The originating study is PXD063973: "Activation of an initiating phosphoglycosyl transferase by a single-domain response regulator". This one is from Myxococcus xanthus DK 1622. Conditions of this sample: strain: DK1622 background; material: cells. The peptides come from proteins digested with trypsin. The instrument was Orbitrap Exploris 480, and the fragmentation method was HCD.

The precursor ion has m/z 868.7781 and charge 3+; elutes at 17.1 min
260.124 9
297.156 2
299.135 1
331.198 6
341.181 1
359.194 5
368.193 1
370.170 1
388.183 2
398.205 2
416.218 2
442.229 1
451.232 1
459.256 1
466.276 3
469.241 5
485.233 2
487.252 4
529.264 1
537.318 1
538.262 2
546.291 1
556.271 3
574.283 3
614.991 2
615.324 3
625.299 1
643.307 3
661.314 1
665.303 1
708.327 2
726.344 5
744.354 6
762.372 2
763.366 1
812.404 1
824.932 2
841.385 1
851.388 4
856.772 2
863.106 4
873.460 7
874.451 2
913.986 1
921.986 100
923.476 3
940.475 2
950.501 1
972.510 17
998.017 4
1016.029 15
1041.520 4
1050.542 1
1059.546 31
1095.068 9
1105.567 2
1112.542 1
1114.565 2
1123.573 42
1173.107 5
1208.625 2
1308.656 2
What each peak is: 466.276: y4, 537.318: y5, 812.404: y8, 442.229: y9++, 940.475: y10, 1041.520: y11, 1112.542: y12, 1308.656: y14, 824.932: y17++, 873.460: y18++, 921.986: y19++, 972.510: y20++, 1016.029: y21++, 1059.546: y22++, 1095.068: y23++, 1123.573: y24++, 1173.107: y25++, 1208.625: y26++, 260.124: b3, 359.194: b4, 416.218: b5, 487.252: b6, 574.283: b7, 661.314: b8, 762.372: b9, 1050.542: y22-H2O++, 1114.565: y24-H2O++, 341.181: b4-H2O, 398.205: b5-H2O, 469.241: b6-H2O, 556.271: b7-H2O, 643.307: b8-H2O, 744.354: b9-H2O, 331.198: a4, 459.256: a6, 546.291: a7, 863.106: precursor-NH3+++
Best match: TSAVGASSTPPPSRPVATGAGSMAPPPR (prob. 0.99)
Calculated monoisotopic mass: 2603.3126 Da | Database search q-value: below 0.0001 | Protein: Uncharacterized protein (MXAN_0371, Q1DFC8) | Residues: 272-299 | Observed mass: 2603.312 Da | Stretches of unproven order: T1-S2, P12-R14, P15-V16, G21-M23, P25-R28